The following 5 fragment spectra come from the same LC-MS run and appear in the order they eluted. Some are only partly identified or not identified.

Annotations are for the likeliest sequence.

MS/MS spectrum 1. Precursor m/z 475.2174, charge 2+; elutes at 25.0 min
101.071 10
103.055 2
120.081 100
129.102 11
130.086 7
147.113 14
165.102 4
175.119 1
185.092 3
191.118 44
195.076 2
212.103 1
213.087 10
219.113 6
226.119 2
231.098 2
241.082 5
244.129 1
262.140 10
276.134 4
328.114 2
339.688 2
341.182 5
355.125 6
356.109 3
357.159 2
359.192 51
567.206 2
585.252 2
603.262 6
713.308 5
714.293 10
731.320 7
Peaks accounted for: y(1) +K at 147.113 | y(2) +D at 262.140 | y(3) +P at 359.192 | y(5) +ED at 603.262 | y(6) +Q at 731.320 | b(2) +AF at 219.113 | y(1)-H2O at 129.102 | y(1)-NH3 at 130.086 | y(2)-H2O at 244.129 | y(3)-H2O at 341.182 | y(5)-H2O at 585.252 | y(6)-H2O at 713.308 | y(6)-NH3 at 714.293 | y(6)-H2O 2+ at 357.159 | a(2) at 191.118 | int(DP-CO) at 185.092 | int(DP) at 213.087 | int(FQ) at 276.134 | int(DPD) at 328.114 | imm(Q) at 101.071 | imm(F) at 120.081
Candidate sequences:
#1 AFQEDPDK - very high

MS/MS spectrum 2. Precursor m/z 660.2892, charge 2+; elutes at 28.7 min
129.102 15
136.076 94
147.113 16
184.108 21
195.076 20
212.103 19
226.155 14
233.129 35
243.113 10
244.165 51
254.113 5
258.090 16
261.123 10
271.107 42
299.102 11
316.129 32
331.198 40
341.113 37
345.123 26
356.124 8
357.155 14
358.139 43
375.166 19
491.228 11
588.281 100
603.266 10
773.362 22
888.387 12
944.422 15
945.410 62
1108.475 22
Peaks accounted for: y(1) +K at 147.113 | y(2) +P at 244.165 | y(3) +S at 331.198 | y(4) +C(cam) at 491.228 | y(5) +P at 588.281 | y(7) +NA at 773.362 | y(8) +N(deam) at 888.387 | y(9) +G at 945.410 | y(10) +Y at 1108.475 | y(11) 2+ +P at 603.266 | b(2) +NP at 212.103 | b(3) +Y at 375.166 | y(1)-H2O at 129.102 | y(2)-H2O at 226.155 | b(2)-NH3 at 195.076 | b(3)-H2O at 357.155 | b(3)-NH3 at 358.139 | a(2) at 184.108 | int(PY-CO) at 233.129 | int(PC(cam)) at 258.090 | int(PY) at 261.123 | int(PC(cam)S) at 345.123 | imm(Y) at 136.076
Candidate sequences:
#1 NPYGN(deam)NAPC(cam)SPK - high

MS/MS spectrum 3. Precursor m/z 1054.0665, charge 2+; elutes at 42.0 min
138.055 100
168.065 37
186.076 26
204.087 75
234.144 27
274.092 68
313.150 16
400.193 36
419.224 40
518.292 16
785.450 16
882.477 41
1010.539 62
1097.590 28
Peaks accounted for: y(2) +SK at 234.144 | y(4) +GQ at 419.224 | y(5) +V at 518.292 | y(8) +PVA at 785.450 | y(11) +PQS at 1097.590 | b(3) +RQD at 400.193 | b(7) at 882.477 | b(8) +Q at 1010.539 | int(PQS) at 313.150
Candidate sequences:
#1 RQDQQIIQPQSPVAVGQSK - high

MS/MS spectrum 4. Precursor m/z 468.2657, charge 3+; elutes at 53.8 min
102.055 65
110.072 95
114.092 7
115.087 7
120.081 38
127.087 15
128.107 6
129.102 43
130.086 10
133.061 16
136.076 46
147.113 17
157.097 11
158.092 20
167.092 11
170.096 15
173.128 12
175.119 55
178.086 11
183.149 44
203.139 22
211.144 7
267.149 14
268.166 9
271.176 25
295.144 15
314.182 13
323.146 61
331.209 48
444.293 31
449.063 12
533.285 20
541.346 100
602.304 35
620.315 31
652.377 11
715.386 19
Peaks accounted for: y(1) +R at 175.119 | y(3) +GV at 331.209 | y(4) +I at 444.293 | y(5) +P at 541.346 | y(5) 2+ at 271.176 | b(3) +(cam)-GAH at 323.146 | b(5) +PL at 533.285 | b(5) 2+ at 267.149 | b(6) +S at 620.315 | y(3)-NH3 at 314.182 | y(6)-H2O at 652.377 | b(6)-H2O at 602.304 | b(7)-H2O at 715.386 | a(2) at 158.092 | int(GV-CO) at 129.102 | int(GV) at 157.097 | int(PL-CO) at 183.149 | int(PL) at 211.144 | int(PIG) at 268.166 | imm(E) at 102.055 | imm(H) at 110.072
Candidate sequences:
#1 (cam)-GAHPLSIEPIGVR - low
#2 GAH(cam)PLSIEPIGVR - very low

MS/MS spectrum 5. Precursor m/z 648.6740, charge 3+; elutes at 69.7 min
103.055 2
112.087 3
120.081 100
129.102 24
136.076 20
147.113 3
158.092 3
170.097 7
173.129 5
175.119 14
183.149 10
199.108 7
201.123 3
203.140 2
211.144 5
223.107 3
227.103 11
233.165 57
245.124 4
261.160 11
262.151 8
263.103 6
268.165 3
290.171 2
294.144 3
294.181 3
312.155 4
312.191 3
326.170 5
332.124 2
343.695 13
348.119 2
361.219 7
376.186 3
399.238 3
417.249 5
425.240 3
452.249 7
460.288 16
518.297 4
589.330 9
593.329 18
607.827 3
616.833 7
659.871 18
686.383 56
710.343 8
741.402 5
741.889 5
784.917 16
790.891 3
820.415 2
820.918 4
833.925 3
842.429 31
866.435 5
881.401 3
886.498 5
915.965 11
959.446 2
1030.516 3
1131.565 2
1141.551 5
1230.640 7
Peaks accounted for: none made
Candidate sequences: unknown

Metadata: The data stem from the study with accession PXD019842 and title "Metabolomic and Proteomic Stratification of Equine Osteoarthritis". The sample derives from Equus caballus. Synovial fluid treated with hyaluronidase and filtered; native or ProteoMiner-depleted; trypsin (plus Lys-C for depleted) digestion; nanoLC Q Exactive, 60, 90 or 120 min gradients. Sample conditions: material: synovial fluid; extract: ProteoMiner depleted. Enzyme used for proteolysis: trypsin. The spectra were recorded on Q Exactive.